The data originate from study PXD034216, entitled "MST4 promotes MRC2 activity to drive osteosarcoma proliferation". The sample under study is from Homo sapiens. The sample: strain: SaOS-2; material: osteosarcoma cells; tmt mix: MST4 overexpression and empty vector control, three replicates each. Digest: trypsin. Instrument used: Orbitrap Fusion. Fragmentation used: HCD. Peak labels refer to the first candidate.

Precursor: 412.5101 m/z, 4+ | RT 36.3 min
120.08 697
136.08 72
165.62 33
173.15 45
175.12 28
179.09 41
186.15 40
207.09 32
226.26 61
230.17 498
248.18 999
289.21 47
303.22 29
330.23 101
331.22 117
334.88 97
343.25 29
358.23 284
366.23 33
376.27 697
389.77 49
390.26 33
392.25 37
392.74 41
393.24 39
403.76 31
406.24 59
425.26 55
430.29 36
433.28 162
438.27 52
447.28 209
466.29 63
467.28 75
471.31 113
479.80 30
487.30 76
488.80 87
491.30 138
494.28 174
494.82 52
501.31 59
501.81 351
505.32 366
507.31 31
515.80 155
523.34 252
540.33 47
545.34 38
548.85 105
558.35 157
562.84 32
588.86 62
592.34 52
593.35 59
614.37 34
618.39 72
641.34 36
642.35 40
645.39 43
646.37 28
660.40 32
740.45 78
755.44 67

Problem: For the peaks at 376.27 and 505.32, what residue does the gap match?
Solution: Spacing 129.05 -> glutamate (E), residue mass 129.04.

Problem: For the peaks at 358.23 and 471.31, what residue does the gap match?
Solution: Observed 113.08, residue mass 113.08, matched to leucine or isoleucine (L/I).

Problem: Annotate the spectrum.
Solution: 376.27 [y1], 230.17 [intact tag], 505.32 [y2], 358.23 [b1], 471.31 [b2], 330.23 [a1], 488.80 [y6^2+], 487.30 [y2-H2O], 588.86 [y8^2+], 645.39 [y9^2+], 562.84 [b8-H2O^2+], 479.80 [y6-H2O^2+]

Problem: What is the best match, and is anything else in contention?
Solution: [TMT6plex]-QLVTITTREK[TMT6plex] - 0.99

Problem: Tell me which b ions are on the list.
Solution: b1 and b2.

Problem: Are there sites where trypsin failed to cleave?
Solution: The count is 1, after R8.

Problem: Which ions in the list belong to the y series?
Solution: y1, y2, y6, y8 and y9.